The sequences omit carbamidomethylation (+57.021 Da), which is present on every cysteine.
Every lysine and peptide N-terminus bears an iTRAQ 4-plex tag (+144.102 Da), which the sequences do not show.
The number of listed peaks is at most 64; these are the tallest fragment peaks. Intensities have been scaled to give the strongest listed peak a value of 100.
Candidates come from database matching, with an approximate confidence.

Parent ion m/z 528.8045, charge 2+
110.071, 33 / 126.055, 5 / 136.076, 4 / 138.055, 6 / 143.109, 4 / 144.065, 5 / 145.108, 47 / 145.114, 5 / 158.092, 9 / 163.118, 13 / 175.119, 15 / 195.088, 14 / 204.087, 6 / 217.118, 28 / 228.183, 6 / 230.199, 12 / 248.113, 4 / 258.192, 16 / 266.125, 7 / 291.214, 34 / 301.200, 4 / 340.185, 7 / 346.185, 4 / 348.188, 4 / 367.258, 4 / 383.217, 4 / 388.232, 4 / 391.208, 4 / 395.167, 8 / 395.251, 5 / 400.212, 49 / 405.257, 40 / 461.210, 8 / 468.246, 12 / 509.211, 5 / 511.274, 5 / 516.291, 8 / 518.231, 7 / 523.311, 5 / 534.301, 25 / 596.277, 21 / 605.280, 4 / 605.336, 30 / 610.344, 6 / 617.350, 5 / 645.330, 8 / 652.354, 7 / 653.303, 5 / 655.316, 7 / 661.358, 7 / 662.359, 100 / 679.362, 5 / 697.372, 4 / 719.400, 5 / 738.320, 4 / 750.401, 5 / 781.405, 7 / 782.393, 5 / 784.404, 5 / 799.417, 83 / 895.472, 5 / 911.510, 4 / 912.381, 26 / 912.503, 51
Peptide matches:
1) IHGAENK	99%
Mods: only the fixed ones; Share of listed intensity explained: 62%; Bonds covered: 6 of 6; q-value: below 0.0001; Taxon: Mus musculus
Peak identities: 110.071 is immonium H, 145.108 is cleaved tag, 195.088 is int HG, 230.199 is a1, 258.192 is b1, 266.125 is int HGA, 291.214 is y1, 367.258 is a2, 388.232 is y2-NH3, 391.208 is y6-H2O++, 395.167 is int HGAE, 395.251 is b2, 400.212 is y6++, 405.257 is y2, 516.291 is y3-H2O, 523.311 is b4, 534.301 is y3, 605.336 is y4, 645.330 is y5-NH3, 652.354 is b5, 662.359 is y5, 781.405 is y6-H2O, 782.393 is y6-NH3, 799.417 is y6

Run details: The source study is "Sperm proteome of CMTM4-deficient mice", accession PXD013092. The sample was taken from Mus musculus. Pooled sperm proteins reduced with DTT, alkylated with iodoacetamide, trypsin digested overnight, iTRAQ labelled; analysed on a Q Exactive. Sample conditions: material: sperm; itraq mix: Cmtm4 knockout and wild type. The sample was digested using trypsin. Acquisition instrument: Q Exactive.